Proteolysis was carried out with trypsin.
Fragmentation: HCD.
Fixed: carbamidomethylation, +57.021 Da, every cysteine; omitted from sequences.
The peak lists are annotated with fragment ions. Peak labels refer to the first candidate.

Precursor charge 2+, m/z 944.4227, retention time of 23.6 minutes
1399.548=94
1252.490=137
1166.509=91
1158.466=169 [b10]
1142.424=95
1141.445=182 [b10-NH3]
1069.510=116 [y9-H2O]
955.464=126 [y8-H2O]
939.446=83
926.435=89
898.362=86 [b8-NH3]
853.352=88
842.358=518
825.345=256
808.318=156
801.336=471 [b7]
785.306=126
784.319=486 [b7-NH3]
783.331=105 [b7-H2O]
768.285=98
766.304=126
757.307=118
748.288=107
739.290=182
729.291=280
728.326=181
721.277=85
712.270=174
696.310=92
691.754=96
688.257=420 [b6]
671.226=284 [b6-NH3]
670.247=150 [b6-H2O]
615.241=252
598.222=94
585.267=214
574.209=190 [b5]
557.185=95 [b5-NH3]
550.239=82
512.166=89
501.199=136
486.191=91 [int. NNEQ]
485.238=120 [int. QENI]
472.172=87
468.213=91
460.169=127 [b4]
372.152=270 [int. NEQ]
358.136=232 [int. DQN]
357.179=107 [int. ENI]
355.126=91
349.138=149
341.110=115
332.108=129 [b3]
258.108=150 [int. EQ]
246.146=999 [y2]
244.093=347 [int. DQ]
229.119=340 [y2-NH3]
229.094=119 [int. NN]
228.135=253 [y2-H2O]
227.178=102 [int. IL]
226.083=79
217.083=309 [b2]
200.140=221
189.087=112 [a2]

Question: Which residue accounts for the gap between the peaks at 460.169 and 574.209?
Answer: They sit 114.040 apart, and that matches asparagine (N) (residue mass 114.043).

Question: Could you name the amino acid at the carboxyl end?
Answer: Asparagine [N].

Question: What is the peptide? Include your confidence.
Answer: SEDQNNINNEQENILN
Posterior probability: 99%
Other possibilities: n/a

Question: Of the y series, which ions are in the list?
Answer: y2.

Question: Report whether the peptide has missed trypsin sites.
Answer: There are none.

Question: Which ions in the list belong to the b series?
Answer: b2, b3, b4, b5, b6, b7 and b10.